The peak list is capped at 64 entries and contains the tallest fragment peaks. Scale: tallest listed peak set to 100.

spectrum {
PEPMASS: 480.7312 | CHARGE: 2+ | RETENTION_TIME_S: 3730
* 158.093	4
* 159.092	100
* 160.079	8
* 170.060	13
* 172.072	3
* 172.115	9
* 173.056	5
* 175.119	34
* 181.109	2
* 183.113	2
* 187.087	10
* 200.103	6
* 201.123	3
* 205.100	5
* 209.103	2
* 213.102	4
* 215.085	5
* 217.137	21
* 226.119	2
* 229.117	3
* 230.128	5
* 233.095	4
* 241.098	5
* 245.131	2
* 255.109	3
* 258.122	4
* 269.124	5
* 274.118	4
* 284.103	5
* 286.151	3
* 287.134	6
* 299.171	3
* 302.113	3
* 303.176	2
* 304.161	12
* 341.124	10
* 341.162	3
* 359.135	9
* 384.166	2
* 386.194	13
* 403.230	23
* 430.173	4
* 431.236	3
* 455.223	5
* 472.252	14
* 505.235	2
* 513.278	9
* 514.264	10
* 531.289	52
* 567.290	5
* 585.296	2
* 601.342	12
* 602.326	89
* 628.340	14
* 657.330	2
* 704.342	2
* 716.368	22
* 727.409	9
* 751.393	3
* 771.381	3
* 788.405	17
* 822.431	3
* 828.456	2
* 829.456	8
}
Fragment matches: {"175.12": "y1", "304.16": "y2", "403.23": "y3", "531.29": "y4", "602.33": "y5", "788.41": "y6", "173.06": "b2", "359.14": "b3", "430.17": "b4", "158.09": "y1-NH3", "286.15": "y2-H2O", "287.13": "y2-NH3", "513.28": "y4-H2O", "514.26": "y4-NH3", "585.30": "y5-NH3", "771.38": "y6-NH3", "386.19": "y6-NH3++", "341.12": "b3-H2O", "200.10": "internal AQ", "201.12": "internal VE-CO", "229.12": "internal VE", "230.13": "internal WA-CO", "258.12": "internal WA", "274.12": "internal DW-CO", "299.17": "internal AQV", "302.11": "internal DW", "159.09": "imm W"}
Likeliest peptide: GDWAQVER, 99%
Modified residues: none; Molecular formula: C41H61N13O14; Explained intensity: 66%; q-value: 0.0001; Protein: 2-dehydro-3-deoxy-phosphogluconate aldolase (eda, O68283); Residues: 198-205; Order taken from the database: G1-D2
Looks chimeric with: MTVGVPAER [z=2] - b2 233.10, y4 472.25, y6 628.34, y7 727.41, y8 828.46

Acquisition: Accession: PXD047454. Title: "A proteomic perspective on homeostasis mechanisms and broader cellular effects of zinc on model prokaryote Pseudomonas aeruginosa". The sample derives from Pseudomonas aeruginosa PAO1. The sample: material: cells; medium: M9 minimal medium; time: 16 h (mid-log phase). The peptides come from proteins digested with trypsin. The instrument was Q Exactive.